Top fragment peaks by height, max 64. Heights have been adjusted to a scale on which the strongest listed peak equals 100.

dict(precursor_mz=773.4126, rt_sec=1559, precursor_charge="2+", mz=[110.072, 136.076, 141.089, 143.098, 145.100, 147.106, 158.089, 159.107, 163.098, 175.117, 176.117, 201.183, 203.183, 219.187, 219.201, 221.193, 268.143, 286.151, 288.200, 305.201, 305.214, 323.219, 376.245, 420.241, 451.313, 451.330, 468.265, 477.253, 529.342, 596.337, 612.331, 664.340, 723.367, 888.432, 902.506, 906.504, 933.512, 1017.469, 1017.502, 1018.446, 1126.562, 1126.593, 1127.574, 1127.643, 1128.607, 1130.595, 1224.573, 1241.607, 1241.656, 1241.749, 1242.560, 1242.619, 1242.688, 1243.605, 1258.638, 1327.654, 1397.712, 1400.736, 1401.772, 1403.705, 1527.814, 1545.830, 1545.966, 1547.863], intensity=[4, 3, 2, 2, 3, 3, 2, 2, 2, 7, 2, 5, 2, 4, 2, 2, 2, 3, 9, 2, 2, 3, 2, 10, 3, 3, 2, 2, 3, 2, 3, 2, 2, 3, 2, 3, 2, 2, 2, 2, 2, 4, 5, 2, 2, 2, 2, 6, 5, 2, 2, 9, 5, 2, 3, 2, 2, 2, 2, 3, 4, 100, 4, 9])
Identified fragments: y1 +R at 175.12, y4 +LIQ at 529.34, y7 +TFE at 906.50, y9 +GY at 1126.59, b1 +[iTRAQ8plex]-D at 420.24, b2 +G at 477.25, b5 +YTF at 888.43, b6 +E at 1017.47, y1-NH3 at 158.09, y2-NH3 at 286.15, b4-H2O at 723.37, a3 at 612.33, imm. Y at 136.08
Plausible peptides:
- [iTRAQ8plex]-DGYTFELIQR: almost certain
PTMs: an iTRAQ 8-plex tag on the N-terminus
Backbone bonds with an ion: 6 of 9
Residues the ladder does not order: T4-F5, L7-Q9

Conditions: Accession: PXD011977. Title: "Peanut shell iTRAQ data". Material from Arachis hypogaea was analysed. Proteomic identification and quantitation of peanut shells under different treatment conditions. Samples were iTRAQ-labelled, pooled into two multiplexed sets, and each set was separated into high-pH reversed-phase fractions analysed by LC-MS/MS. Sample details: run type: fraction series; material: shell; extract: high-pH reversed-phase peptide fraction; itraq channels: mixed treatment conditions. The protease used was trypsin. Acquisition instrument: TripleTOF 5600.